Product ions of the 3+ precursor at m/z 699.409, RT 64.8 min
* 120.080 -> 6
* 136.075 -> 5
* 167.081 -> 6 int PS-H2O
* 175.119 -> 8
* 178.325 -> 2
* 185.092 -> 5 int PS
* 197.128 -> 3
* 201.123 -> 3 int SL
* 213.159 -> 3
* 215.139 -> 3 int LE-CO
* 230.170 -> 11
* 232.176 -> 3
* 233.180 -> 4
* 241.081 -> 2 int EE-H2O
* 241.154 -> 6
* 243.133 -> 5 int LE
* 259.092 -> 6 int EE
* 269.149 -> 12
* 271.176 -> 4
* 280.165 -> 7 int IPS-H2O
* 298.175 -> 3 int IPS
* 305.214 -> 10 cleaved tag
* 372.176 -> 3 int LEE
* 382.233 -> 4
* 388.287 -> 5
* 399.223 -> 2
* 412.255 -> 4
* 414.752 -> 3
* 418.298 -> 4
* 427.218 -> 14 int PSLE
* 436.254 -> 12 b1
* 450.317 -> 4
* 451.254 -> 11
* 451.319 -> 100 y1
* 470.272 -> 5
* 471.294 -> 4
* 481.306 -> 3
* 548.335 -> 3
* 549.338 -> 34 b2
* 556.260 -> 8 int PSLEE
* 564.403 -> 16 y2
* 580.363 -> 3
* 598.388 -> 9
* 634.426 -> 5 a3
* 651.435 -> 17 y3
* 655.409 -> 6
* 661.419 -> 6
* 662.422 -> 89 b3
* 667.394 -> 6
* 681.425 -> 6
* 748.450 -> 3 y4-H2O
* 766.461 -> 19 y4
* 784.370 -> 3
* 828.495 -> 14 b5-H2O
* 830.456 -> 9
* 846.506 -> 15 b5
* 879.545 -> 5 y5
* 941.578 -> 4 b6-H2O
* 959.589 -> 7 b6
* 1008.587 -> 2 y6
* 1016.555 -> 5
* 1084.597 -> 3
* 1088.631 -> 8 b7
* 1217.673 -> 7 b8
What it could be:
1) [TMTpro]-MIIPSLEELDSLK[TMTpro] - confident
Modified residues: a TMTpro tag on the N-terminus and a TMTpro tag on K13; Formula: C82[13C]14H164N16[15N]4O28S; Intensity explained: 71%; Bonds covered: 11 of 12; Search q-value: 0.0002; Source protein: Nucleolar and spindle-associated protein 1 (NUSAP1, Q9BXS6); Location: 1-13; Stretches of unproven order: P4-S5

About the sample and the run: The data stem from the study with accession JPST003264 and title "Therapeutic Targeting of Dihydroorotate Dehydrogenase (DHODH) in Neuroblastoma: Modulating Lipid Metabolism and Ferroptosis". This one is from Homo sapiens. Sample conditions: strain: SK-N-BE(2)C; material: cells; medium: DMEM with 10% fetal bovine serum; mixed conditions: Regorafenib vs DMSO vehicle, DHODH shRNA knockdown vs LacZ control; fraction: fraction 7. Digestion of the proteins employed trypsin. MS/MS on Orbitrap Fusion Lumos, fragmentation by HCD.